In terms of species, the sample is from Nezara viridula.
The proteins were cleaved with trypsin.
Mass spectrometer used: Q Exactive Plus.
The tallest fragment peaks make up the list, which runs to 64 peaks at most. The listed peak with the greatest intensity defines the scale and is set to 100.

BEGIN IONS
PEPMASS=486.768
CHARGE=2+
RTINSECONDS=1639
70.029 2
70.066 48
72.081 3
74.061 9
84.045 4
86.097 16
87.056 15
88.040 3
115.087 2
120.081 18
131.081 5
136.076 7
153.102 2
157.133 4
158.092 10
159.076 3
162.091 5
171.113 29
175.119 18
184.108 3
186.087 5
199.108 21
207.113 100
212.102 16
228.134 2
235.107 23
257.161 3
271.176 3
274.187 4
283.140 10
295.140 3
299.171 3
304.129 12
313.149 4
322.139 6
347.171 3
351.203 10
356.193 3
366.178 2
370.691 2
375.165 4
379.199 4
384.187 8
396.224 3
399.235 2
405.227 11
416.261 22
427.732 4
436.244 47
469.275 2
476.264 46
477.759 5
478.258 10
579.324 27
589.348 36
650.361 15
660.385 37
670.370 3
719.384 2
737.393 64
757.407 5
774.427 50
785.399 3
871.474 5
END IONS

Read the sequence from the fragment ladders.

The precursor at m/z 486.768, charge 2+, has a neutral mass of 971.521 Da.

The y-ion series, read from the C-terminus, with a start of 19.018 (water plus a proton):
y1 175.119: +156.101 = R
y2 274.187: +99.068 = V
y3 405.227: +131.040 = M
y4 476.264: +71.037 = A
y5 589.348: +113.084 = L/I
y6 660.385: +71.037 = A
y7 774.427: +114.042 = N
y8 871.474: +97.047 = P
Step from the last y ion to MH+: 101.05 = T

The b-ion series, read from the N-terminus, with a start of 1.007 (one proton):
b2 199.108: +198.101 = a gap that fits P + T (order open)
b3 313.149: +114.041 = N
b4 384.187: +71.038 = A

The match is TPNALAMVR (calculated mass 971.522 Da). The ladders do not distinguish L from I.

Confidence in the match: very high, 99%
Fragment annotation: y1 (175.12), y2 (274.19), y3 (405.23), y4 (476.26), y5 (589.35), y6 (660.39), y7 (774.43), y8 (871.47), y8(2+) (436.24), b2 (199.11), b3 (313.15), b4 (384.19), y1-NH3 (158.09), y2-NH3 (257.16), y7-NH3 (757.41), y8-NH3(2+) (427.73), b3-H2O (295.14), b4-H2O (366.18), a1 (74.06), a2 (171.11), a4 (356.19), prec-H2O(2+) (477.76), prec-NH3(2+) (478.26), PN-CO internal (184.11), NA internal (186.09), PN internal (212.10), PNA internal (283.14), NAL internal (299.17), PNAL internal (396.22), immonium P (70.07), immonium V (72.08), immonium L/I (86.10), immonium N (87.06)
Likely co-fragmented peptide: SFSAYGALR (2+, m/z 486.25): b2 (235.11), b3 (322.14), y4 (416.26), y5 (579.32), y6 (650.36), y7 (737.39)